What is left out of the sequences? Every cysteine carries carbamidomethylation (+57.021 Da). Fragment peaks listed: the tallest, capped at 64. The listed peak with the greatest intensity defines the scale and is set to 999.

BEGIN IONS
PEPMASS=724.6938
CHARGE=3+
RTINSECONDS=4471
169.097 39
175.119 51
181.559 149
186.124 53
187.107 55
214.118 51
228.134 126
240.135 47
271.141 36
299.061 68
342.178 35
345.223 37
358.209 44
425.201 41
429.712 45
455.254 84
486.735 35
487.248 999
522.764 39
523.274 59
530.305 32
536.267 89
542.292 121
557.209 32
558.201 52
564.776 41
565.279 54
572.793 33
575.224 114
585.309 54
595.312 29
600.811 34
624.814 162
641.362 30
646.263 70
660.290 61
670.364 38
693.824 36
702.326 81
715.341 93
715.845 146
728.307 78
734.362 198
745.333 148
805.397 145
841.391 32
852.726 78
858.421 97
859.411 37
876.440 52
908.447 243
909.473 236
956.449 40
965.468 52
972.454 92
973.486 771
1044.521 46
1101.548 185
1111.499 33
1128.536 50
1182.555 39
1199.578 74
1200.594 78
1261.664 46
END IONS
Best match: SNCNVAVINVGAPAAGM[Oxidation]NAAVR
Chance of being right: 0.99
Mods: oxidation on M17 | Calculated monoisotopic mass: 2171.0576 Da | Precursor error: +0.9 ppm | Backbone bonds with an ion: 14 of 21 | Protein's organism: Mus musculus | Stretches of unproven order: S1-V5, G16-M17, N18-A19, A20-V21
Interpreted peaks: 175.119 = y_1; 345.223 = y_3; 530.305 = y_5; 734.362 = y_7; 805.397 = y_8; 876.440 = y_9; 973.486 = y_10; 487.248 = y_10++; 1044.521 = y_11; 522.764 = y_11++; 1101.548 = y_12; 1200.594 = y_13; 600.811 = y_13++; 575.224 = b_5; 646.263 = b_6; 745.333 = b_7; 858.421 = b_8; 972.454 = b_9; 1128.536 = b_11; 1199.578 = b_12; 670.364 = y_7-CH4SO; 859.411 = y_9-NH3; 956.449 = y_10-NH3; 557.209 = b_5-H2O; 558.201 = b_5-NH3; 728.307 = b_7-NH3; 841.391 = b_8-NH3; 1111.499 = b_11-NH3; 1182.555 = b_12-NH3; 169.097 = int. AP; 186.124 = int. NV-CO; 214.118 = int. NV; 228.134 = int. IN; 240.135 = int. APA; 271.141 = int. NVG; 342.178 = int. NVGA

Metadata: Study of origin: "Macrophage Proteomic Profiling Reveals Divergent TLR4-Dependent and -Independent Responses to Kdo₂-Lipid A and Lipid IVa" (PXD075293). The biological source of the sample is Mus musculus. Sample conditions: strain: immortalized bone-marrow-derived macrophages (iBMDM); material: cells; genotype: wild type; treatment: Pam3CSK4 priming then transfected Kdo2-lipid A (double stimulation); time: 6 h priming then 24 h transfection. Digest: trypsin. The measurements used LTQ Orbitrap Elite as the mass spectrometer and HCD for fragmentation.